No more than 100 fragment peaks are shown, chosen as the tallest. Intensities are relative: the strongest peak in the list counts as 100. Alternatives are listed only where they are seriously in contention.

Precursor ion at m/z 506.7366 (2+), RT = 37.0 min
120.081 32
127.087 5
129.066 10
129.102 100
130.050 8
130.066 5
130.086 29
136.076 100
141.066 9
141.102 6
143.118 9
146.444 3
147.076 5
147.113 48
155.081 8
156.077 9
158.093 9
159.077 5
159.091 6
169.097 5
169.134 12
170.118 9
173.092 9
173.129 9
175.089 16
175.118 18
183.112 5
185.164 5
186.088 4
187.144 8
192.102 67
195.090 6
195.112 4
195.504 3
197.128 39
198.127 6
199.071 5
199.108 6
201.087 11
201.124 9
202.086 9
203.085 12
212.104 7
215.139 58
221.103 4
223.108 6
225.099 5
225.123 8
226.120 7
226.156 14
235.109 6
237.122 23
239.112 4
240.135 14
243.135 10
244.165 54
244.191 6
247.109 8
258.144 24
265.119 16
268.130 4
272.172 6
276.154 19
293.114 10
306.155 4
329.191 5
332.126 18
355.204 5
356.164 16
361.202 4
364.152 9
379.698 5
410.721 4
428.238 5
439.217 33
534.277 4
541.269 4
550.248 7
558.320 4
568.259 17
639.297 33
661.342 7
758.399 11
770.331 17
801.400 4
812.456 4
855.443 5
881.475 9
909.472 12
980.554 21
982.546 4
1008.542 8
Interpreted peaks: y1-H2O (129.102) | y1-NH3 (130.086) | Y immonium (136.076) | y1 (147.113) | a2 (215.139) | b2-H2O (225.123) | b2 (243.135) | y2-H2O (258.144) | y2 (276.154) | int MAE (332.126) | b3-H2O (356.164) | int AEY (364.152) | y3 (439.217) | y4-H2O (550.248) | y4 (568.259) | y5 (639.297) | y6 (770.331)
Rank 1: ELMAEYEK 99%
Modifications: none | Molecular formula: C44H69N9O16S | Mass error: +0.3 ppm | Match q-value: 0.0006 | Observed mass: 1011.459 Da | Residues whose order the peaks leave open: E1-L2

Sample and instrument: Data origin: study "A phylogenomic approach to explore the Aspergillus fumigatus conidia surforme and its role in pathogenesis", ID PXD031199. Recorded for this sample: material: conidial surface peptides (trypsin shaving); medium: potato dextrose agar. Protease used: trypsin. Instrument = Q Exactive HF.